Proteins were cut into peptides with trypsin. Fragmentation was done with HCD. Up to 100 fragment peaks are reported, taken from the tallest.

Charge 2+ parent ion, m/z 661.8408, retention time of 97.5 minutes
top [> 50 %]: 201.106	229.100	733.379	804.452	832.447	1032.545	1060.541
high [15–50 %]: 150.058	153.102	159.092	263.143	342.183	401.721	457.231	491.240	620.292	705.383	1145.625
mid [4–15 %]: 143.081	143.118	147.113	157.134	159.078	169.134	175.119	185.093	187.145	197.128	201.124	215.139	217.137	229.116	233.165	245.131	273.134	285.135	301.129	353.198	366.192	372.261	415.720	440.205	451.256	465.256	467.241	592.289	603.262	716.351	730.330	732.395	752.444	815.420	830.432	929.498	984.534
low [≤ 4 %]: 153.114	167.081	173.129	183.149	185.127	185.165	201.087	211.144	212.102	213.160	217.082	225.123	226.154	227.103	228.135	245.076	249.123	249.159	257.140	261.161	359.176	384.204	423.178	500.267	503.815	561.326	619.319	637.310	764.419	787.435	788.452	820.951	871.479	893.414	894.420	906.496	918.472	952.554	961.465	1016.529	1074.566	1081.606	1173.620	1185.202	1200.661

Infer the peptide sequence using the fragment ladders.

Precursor m/z 661.8408 at 2+ works out to 1321.667 Da neutral mass.

y ladder, starting at 19.018 for water plus a proton, read from the C-terminus:
y1 150.058: +131.040 = M
y2 263.143: +113.085 = L/I
y4 491.240: +228.097 = possibly D + L/I, or E + V, or M + P, or N + N (order not shown)
From the final y ion to the full peptide (MH+): 831.43 = a gap of unknown composition

b ladder (N-terminus first), start = proton (1.007):
b2 301.129: +300.122 = possibly H + Y, or N + W (order not shown)
b3 457.231: +156.102 = R
b4 620.292: +163.061 = Y
b5 733.379: +113.087 = L/I
b6 832.447: +99.068 = V
b7 929.498: +97.051 = P
b8 1060.541: +131.043 = M
b9 1173.620: +113.079 = L/I
From the last b ion to the whole peptide (MH+ - H2O): 131.04 = M

These steps get as far as {300.122}RYLVPMLM, leaving the gaps open. L = Leu or Ile.

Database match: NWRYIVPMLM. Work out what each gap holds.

Gap 300.122 -> NW (300.122)
Whole peptide: calculated 1321.668 Da, measured 1321.667.

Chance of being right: 99%
Annotation: [(150.058, "y1"), (159.092, "Imm-W"), (245.131, "y2-H2O"), (263.143, "y2"), (273.134, "a2"), (301.129, "b2"), (342.183, "int PML"), (440.205, "b3-NH3"), (457.231, "b3"), (465.256, "b7²⁺"), (491.240, "y4"), (603.262, "b4-NH3"), (620.292, "b4"), (705.383, "a5"), (716.351, "b5-NH3"), (733.379, "b5"), (804.452, "a6"), (815.420, "b6-NH3"), (832.447, "b6"), (929.498, "b7"), (1032.545, "a8"), (1060.541, "b8"), (1145.625, "a9"), (1173.620, "b9")]